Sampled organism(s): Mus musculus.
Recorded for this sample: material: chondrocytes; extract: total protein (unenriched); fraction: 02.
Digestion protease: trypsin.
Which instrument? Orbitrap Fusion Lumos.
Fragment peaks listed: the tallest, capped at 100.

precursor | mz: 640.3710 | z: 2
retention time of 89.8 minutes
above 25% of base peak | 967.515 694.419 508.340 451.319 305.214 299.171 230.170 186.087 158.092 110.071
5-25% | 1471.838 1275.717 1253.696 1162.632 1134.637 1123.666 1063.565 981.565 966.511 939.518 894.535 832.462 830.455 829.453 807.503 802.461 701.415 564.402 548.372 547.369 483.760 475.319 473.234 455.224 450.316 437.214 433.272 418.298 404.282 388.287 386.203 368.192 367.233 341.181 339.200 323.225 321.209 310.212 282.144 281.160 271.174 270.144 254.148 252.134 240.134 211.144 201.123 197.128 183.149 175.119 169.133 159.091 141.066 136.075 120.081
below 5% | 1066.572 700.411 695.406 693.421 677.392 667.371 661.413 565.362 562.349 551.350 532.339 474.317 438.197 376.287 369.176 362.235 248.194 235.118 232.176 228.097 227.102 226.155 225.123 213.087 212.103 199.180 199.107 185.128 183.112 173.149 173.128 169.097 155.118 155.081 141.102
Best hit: NALSSLWGK[TMTpro] [very strong]
Explained intensity: 42%
Bonds covered: 7 of 8
Observed mass: 1278.727 Da
Order taken from the database: N1-A2
Identified fragments: 158.092: a2, 159.091: immonium W, 186.087: b2, 271.174: a3, 281.160: b3-H2O, 282.144: b3-NH3, 299.171: b3, 305.214: cleaved tag, 368.192: b4-H2O, 369.176: b4-NH3, 386.203: b4, 451.319: y1, 455.224: b5-H2O, 473.234: b5, 508.340: y2, 677.392: y3-NH3, 694.419: y3, 807.503: y4, 894.535: y5, 981.565: y6